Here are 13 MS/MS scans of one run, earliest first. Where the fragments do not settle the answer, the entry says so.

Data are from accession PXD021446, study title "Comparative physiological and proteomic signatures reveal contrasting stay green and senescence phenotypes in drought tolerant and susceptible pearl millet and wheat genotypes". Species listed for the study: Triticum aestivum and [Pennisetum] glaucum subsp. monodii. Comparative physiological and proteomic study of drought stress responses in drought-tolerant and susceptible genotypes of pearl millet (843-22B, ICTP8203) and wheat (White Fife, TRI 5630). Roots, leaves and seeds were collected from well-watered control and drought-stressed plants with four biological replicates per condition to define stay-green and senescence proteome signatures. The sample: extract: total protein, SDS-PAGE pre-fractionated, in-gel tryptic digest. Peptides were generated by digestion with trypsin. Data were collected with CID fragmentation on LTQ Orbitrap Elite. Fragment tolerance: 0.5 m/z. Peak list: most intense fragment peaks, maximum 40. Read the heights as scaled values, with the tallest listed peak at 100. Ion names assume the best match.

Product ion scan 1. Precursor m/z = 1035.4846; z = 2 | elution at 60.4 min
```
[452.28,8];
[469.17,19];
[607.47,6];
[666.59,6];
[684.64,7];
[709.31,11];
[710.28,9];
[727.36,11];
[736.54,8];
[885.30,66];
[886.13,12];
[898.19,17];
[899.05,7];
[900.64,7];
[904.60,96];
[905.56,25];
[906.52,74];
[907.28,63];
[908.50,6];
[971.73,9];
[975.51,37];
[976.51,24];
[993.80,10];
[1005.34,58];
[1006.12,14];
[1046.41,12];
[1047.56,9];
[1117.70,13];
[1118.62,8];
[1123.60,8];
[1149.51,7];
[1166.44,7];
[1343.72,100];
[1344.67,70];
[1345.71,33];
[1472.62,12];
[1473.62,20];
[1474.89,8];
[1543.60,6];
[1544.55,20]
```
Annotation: 607.47 (y5+), 709.31 (b6-H2O+), 727.36 (b6+), 736.54 (y6+), 904.60 (y8+), 905.56 (y8+ M+1), 906.52 (y17++), 975.51 (y9+), 976.51 (y9+ M+1), 1046.41 (y10+), 1047.56 (y10+ M+1), 1117.70 (y11+), 1118.62 (y11+ M+1), 1149.51 (b11-NH3+), 1166.44 (b11+), 1343.72 (y13+), 1344.67 (y13+ M+1), 1472.62 (y14+), 1543.60 (y15+)
Best candidate: EEPK[Carbamyl]AEPEAAAPAEETTTR
Assignment confidence: leaning
Alternative assignments: [Carbamyl]-EEPKAEPEAAAPAEETTTR (doubtful)

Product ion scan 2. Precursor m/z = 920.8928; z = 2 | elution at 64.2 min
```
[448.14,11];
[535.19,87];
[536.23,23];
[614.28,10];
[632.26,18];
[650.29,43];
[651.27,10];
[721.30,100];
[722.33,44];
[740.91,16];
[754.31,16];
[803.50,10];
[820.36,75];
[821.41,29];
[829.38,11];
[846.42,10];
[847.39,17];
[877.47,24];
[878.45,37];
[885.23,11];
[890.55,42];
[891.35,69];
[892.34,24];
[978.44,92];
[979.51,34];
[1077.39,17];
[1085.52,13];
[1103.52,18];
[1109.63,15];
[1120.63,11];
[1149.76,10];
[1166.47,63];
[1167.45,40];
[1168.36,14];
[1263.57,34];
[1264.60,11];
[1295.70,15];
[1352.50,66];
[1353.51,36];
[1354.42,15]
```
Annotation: 448.14 (y4+), 535.19 (y5+), 536.23 (y5+ M+1), 632.26 (y6-H2O+), 650.29 (y6+), 651.27 (y6+ M+1), 721.30 (y7+), 722.33 (y7+ M+1), 820.36 (y8+), 821.41 (y8+ M+1), 846.42 (b8-NH3+ or y17-H2O++), 891.35 (y9+), 892.34 (y9+ M+1), 978.44 (y10+), 979.51 (y10+ M+1), 1103.52 (b11-NH3+), 1109.63 (y11+), 1166.47 (y12+), 1167.45 (y12+ M+1), 1295.70 (y13+), 1352.50 (y14+), 1353.51 (y14+ M+1)
Best candidate: MGEK[Carbamyl]GEGMSAVADSGESR
Assignment confidence: tentative
Alternative assignments: [Carbamyl]-MGEKGEGMSAVADSGESR (doubtful)

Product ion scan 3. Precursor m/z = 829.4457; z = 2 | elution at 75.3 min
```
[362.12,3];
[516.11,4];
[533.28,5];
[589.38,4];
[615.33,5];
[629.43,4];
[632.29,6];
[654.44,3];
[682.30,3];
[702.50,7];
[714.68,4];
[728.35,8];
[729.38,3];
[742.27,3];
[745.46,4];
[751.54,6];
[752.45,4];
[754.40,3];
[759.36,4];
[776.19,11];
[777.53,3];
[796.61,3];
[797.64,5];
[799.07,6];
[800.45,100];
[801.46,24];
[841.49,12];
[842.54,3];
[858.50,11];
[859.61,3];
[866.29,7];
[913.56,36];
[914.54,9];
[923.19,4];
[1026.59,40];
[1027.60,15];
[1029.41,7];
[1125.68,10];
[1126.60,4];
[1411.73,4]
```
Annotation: 362.12 (b3+), 516.11 (b4-NH3+), 533.28 (b4+), 728.35 (b6-NH3+), 729.38 (b6-NH3+ M+1), 745.46 (b6+), 800.45 (y8+), 801.46 (y8+ M+1), 841.49 (b7-NH3+), 842.54 (b7-NH3+ M+1), 858.50 (b7+), 859.61 (b7+ M+1), 913.56 (y9+), 914.54 (y9+ M+1), 1026.59 (y10+), 1027.60 (y10+ M+1), 1125.68 (y11+), 1126.60 (y11+ M+1), 1411.73 (y13+)
Best candidate: VM[Oxidation]DK[Carbamyl]VLLPAEEGAVK
Assignment confidence: fairly confident
Theoretical neutral mass: 1656.8757 Da
Error: +0.7 ppm
Backbone bonds with an ion: 6 of 14
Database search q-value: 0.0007

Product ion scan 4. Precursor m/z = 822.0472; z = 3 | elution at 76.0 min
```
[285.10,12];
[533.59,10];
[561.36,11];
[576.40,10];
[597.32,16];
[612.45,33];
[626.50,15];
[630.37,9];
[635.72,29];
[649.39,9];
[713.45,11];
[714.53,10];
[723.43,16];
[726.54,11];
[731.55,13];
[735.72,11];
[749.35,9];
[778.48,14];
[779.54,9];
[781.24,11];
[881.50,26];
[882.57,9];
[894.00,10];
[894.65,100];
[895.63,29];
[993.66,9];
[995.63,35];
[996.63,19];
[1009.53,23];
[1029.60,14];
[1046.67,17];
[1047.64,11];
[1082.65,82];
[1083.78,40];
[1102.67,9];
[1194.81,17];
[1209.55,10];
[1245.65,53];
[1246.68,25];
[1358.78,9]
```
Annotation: 576.40 (y6+), 626.50 (y13-H2O++), 635.72 (y13++), 723.43 (y7+), 749.35 (b6-NH3+), 881.50 (y9+), 882.57 (y9+ M+1), 993.66 (b8+), 1009.53 (y11+), 1194.81 (b11+)
Best candidate: LFDM[Oxidation]DKVQGGSPYGAGTFAADGSR picked at isotope +1
Assignment confidence: fairly confident
Theoretical neutral mass: 2462.1172 Da
Backbone bonds with an ion: 6 of 23
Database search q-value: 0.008

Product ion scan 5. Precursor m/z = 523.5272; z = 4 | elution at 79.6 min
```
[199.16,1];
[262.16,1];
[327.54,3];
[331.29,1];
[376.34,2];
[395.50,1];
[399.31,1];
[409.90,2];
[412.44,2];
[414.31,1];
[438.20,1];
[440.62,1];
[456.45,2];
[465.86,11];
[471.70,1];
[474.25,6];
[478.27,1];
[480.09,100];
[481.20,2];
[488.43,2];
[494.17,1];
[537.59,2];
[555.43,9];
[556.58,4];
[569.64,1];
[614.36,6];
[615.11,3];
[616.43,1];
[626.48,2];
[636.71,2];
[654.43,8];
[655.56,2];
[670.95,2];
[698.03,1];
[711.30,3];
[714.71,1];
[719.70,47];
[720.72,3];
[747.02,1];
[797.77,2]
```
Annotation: 480.09 (y13+++), 555.43 (b6+), 556.58 (b6+ M+1), 614.36 (y11++), 654.43 (b7+), 655.56 (b7+ M+1), 670.95 (y12++), 719.70 (y13++)
Best candidate: VVDALGVPIDGK[Carbamyl]GALSDHER
Assignment confidence: doubtful

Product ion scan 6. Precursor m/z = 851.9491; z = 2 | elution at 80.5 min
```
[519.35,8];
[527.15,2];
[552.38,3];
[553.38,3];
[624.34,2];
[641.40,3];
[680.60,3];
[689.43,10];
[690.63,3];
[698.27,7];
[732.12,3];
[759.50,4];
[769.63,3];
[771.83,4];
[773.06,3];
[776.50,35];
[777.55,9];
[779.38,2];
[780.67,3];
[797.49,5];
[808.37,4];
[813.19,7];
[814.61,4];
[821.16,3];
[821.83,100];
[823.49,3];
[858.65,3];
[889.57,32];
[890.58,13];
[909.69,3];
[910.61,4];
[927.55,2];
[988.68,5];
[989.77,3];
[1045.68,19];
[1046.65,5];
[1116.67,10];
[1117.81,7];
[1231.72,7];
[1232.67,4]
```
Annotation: 519.35 (y4+), 641.40 (b6-NH3+), 689.43 (y6+), 690.63 (y6+ M+1), 759.50 (y7-NH3+), 776.50 (y7+), 777.55 (y7+ M+1), 797.49 (b8-NH3+), 814.61 (b8+), 889.57 (y8+), 890.58 (y8+ M+1), 909.69 (b9-H2O+), 910.61 (b9-NH3+), 927.55 (b9+), 988.68 (y9+), 989.77 (y9+ M+1), 1045.68 (y10+), 1046.65 (y10+ M+1), 1116.67 (y11+), 1117.81 (y11+ M+1), 1231.72 (y12+), 1232.67 (y12+ M+1)
Best candidate: QATK[Carbamyl]DAGVISGLNVMR
Assignment confidence: leaning

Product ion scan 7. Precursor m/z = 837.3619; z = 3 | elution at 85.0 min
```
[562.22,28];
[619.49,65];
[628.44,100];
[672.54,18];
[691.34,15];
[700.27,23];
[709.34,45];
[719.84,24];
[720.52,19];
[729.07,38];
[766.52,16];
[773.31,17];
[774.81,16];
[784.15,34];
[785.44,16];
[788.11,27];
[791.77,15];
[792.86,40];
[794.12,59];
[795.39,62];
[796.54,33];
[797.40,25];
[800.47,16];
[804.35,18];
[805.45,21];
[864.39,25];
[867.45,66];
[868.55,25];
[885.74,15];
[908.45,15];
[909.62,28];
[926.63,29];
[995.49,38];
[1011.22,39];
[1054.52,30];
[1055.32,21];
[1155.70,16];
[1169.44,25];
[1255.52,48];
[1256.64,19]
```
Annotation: 562.22 (y6+), 628.44 (y13++ or b11++), 691.34 (y7-H2O+ or y15-H2O++), 700.27 (y15++), 709.34 (y7+), 719.84 (y16-H2O++), 729.07 (y16++), 792.86 (y17++), 794.12 (y23+++), 867.45 (y9+), 868.55 (y9+ M+1), 908.45 (b7-H2O+), 995.49 (y11+), 1054.52 (b8+), 1055.32 (b8+ M+1), 1255.52 (b11+ or y13+)
Best candidate: MFDM[Oxidation]DK[Carbamyl]VQGGSPYGAGTFAGDGSR
Assignment confidence: tentative

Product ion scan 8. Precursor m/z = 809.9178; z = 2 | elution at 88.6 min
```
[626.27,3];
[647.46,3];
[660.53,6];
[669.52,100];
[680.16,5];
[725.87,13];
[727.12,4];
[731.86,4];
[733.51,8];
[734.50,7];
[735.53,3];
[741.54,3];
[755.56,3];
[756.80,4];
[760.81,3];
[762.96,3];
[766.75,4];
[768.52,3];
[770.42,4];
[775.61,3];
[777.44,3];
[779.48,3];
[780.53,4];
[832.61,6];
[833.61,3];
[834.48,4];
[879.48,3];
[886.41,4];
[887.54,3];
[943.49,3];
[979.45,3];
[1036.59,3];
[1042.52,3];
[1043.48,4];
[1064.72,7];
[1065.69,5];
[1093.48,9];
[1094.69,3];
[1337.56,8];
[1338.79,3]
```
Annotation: 733.51 (y7+), 832.61 (y8+), 833.61 (y8+ M+1), 886.41 (b9+), 1042.52 (b11-H2O+)
Best candidate: DVADADSLVSSLGKAK[Carbamyl]
Assignment confidence: doubtful

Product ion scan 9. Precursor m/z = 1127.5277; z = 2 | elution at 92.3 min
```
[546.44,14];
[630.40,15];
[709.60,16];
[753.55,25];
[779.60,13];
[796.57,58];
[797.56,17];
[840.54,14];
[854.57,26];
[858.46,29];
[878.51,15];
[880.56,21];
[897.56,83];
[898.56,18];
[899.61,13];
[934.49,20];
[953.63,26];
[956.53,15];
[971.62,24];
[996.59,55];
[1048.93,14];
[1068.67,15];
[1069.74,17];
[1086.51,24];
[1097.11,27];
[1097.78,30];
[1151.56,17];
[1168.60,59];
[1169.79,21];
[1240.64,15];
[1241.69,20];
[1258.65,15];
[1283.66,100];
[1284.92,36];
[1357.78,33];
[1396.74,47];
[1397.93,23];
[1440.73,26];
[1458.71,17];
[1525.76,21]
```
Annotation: 546.44 (y4+), 796.57 (y6+), 797.56 (y6+ M+1), 840.54 (b8-H2O+), 858.46 (b8+), 880.56 (y7-NH3+), 897.56 (y7+), 898.56 (y7+ M+1), 953.63 (b9-H2O+), 971.62 (b9+), 996.59 (y8+), 1086.51 (b10+), 1151.56 (y10-NH3+), 1168.60 (y10+), 1169.79 (y10+ M+1), 1240.64 (b12-H2O+), 1258.65 (b12+), 1283.66 (y11+), 1357.78 (b13+), 1396.74 (y12+), 1397.93 (y12+ M+1), 1440.73 (b14-H2O+), 1458.71 (b14+), 1525.76 (y13+)
Best candidate: DLDLGTNELDGDVTSYEK[Carbamyl]AR
Assignment confidence: fairly confident
Theoretical neutral mass: 2253.0397 Da
Error: +0.5 ppm
Backbone bonds with an ion: 8 of 19
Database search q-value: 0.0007

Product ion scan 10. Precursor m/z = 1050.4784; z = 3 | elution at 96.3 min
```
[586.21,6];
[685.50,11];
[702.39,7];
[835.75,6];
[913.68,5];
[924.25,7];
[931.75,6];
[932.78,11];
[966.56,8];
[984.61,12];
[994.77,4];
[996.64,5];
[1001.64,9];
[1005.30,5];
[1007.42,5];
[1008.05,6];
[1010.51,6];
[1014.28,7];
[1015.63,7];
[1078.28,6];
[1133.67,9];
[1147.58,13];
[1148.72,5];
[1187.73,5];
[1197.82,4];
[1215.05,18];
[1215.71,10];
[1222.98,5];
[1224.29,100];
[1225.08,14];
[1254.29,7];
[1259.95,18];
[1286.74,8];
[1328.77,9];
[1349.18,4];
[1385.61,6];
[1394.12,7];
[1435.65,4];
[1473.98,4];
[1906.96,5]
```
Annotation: 685.50 (b8-NH3+), 702.39 (b8+), 984.61 (y8+), 1001.64 (b21++), 1010.51 (b11-NH3+), 1147.58 (y9+), 1148.72 (y9+ M+1), 1215.05 (b24++ or y22-H2O++), 1224.29 (y22++), 1259.95 (y23++), 1286.74 (b14+), 1328.77 (b26++), 1394.12 (b27++)
Best candidate: SGGDNSLAPLDTGTPNGFDNAYYTNLMSQK picked at isotope +1
Assignment confidence: tentative

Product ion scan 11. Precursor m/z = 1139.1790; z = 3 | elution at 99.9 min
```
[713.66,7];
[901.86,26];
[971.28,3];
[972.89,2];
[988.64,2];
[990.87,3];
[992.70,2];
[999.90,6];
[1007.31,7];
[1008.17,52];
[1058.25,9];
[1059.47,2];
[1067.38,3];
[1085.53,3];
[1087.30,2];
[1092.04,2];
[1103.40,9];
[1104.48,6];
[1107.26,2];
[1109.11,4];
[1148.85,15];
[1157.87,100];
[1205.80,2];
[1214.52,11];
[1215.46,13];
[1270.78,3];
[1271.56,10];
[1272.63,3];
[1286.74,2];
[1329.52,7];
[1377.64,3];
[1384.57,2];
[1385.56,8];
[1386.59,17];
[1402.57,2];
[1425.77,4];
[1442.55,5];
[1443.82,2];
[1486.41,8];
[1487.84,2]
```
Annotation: 901.86 (y14++), 992.70 (y8+), 1008.17 (y16++), 1058.25 (y17++), 1085.53 (b11-NH3+), 1109.11 (y18++), 1148.85 (y19-H2O++ or y19-NH3++), 1157.87 (y19++), 1215.46 (y20++), 1270.78 (y10+), 1271.56 (y21++), 1386.59 (y23++), 1486.41 (y25++)
Best candidate: NGDGTSLNDLDPTTPDNFDRN[Deamidated]YFTNLEVNR
Assignment confidence: tentative
Alternative assignments: NGDGTSLNDLDPTTPDN[Deamidated]FDRNYFTNLEVNR (doubtful); NGDGTSLNDLDPTTPDNFDRNYFTN[Deamidated]LEVNR (doubtful); NGDGTSLNDLDPTTPDNFDRNYFTNLEVN[Deamidated]R (doubtful)

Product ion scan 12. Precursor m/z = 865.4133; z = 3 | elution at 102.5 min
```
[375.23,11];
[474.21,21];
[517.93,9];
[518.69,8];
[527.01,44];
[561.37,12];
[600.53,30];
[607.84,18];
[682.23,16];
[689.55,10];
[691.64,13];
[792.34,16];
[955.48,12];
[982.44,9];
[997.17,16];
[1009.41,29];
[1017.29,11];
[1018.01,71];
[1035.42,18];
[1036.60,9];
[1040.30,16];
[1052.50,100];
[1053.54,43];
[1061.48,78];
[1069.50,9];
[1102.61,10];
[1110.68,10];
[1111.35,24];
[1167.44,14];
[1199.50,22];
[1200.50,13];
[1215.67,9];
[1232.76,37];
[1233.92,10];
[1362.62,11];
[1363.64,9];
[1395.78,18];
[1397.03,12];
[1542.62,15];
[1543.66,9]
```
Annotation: 375.23 (b3+), 474.21 (b4+), 527.01 (y8++), 561.37 (b5+), 600.53 (y9++), 607.84 (b12-H2O++), 689.55 (b13-H2O++), 792.34 (y6+), 955.48 (y7+), 1017.29 (b18++ or y17++), 1035.42 (y8-NH3+), 1036.60 (y8-NH3+ M+1), 1052.50 (y8+), 1053.54 (y8+ M+1), 1061.48 (y18++), 1110.68 (y19++), 1167.44 (y20++), 1199.50 (y9+), 1200.50 (y9+ M+1), 1232.76 (b12+), 1233.92 (b12+ M+1), 1362.62 (y10+), 1363.64 (y10+ M+1), 1395.78 (b13+), 1542.62 (b14+), 1543.66 (b14+ M+1)
Best candidate: FNIVSPGADMTVYFPYTETDK[Carbamyl]R
Assignment confidence: tentative

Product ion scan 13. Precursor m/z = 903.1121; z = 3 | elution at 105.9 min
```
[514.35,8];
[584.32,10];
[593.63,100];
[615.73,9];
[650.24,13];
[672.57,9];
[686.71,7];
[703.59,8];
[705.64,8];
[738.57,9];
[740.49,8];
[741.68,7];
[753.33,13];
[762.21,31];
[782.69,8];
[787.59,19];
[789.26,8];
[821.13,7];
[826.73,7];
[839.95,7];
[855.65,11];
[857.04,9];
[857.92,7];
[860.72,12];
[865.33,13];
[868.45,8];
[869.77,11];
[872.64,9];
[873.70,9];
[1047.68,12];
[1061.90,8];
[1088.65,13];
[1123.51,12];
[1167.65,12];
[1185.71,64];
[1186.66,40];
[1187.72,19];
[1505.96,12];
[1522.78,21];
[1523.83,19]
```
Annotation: 593.63 (y11++), 615.73 (y5+), 650.24 (y12++), 672.57 (y6+), 686.71 (y19+++), 705.64 (b13++), 738.57 (b7+), 762.21 (b14++), 787.59 (y7+), 855.65 (y16-H2O++), 1088.65 (y10+), 1123.51 (y21++), 1167.65 (y11-H2O+), 1185.71 (y11+), 1186.66 (y11+ M+1), 1522.78 (b14+), 1523.83 (b14+ M+1)
Best candidate: LDSFTSSK[Carbamyl]ADAENLPGPFDGLDVLR
Assignment confidence: doubtful